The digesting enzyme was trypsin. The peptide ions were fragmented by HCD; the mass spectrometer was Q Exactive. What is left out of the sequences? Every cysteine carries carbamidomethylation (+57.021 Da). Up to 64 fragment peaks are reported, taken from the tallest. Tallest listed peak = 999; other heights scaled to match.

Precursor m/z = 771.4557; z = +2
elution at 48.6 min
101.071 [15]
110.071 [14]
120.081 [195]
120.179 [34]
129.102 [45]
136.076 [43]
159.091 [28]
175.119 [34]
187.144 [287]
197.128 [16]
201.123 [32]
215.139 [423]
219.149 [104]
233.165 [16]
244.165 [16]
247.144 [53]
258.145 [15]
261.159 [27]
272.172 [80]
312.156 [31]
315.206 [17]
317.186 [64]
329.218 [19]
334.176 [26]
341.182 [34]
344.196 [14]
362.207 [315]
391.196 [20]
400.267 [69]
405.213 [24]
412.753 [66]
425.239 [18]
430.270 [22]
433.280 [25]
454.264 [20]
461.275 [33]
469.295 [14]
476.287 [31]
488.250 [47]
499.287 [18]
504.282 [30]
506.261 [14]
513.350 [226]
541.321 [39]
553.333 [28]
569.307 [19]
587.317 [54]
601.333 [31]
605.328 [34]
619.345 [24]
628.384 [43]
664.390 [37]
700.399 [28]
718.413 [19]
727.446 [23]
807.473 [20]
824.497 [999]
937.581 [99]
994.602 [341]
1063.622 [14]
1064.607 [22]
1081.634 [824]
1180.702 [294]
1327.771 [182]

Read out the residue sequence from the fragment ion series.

A precursor at m/z 771.4557 with charge 2+ means a neutral mass of 1540.897 Da.

The y series is read from the C-terminus and starts from water plus a proton (19.018):
y1 175.119: +156.101 = R
y2 272.172: +97.053 = P
y3 400.267: +128.095 = K
y4 513.350: +113.083 = L/I
y6 727.446: +214.096 = a gap that could be D + V
y7 824.497: +97.051 = P
y8 937.581: +113.084 = L/I
y9 994.602: +57.021 = G
y10 1081.634: +87.032 = S
y11 1180.702: +99.068 = V
y12 1327.771: +147.069 = F
The last y ion falls 214.13 short of MH+, which corresponds to a gap that could be L/I + T

From the N-terminus, the b series, with one proton (1.007) as its origin:
b2 215.139: +214.132 = a gap that could be L/I + T
b3 362.207: +147.068 = F
b4 461.275: +99.068 = V
b6 605.328: +144.053 = a gap that could be G + S
b7 718.413: +113.085 = L/I

The steps fix (214.132 Da)FVSGLP(214.096 Da)LKPR, where a mass stands for residues that they leave open. L is written for L/I.

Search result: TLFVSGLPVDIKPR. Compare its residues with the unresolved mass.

TL accounts for the 214.132 gap (calc. 214.132).
VD accounts for the 214.096 gap (calc. 214.095).
Whole peptide: calculated 1540.898 Da, measured 1540.897.

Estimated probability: 99%
Labelled peaks:
175.119,y1
272.172,y2
400.267,y3
513.350,y4
727.446,y6
824.497,y7
412.753,y7^2+
937.581,y8
469.295,y8^2+
994.602,y9
1081.634,y10
541.321,y10^2+
1180.702,y11
1327.771,y12
664.390,y12^2+
215.139,b2
362.207,b3
461.275,b4
605.328,b6
718.413,b7
807.473,y7-NH3
1063.622,y10-H2O
1064.607,y10-NH3
197.128,b2-H2O
344.196,b3-H2O
587.317,b6-H2O
700.399,b7-H2O
187.144,a2
433.280,a4
219.149,internal FV-CO
233.165,internal LF-CO
247.144,internal FV
258.145,internal SGL
261.159,internal LF
312.156,internal PVD
334.176,internal FVS
391.196,internal FVSG
425.239,internal LPVD
454.264,internal DIKP
553.333,internal PVDIK
120.081,Imm-F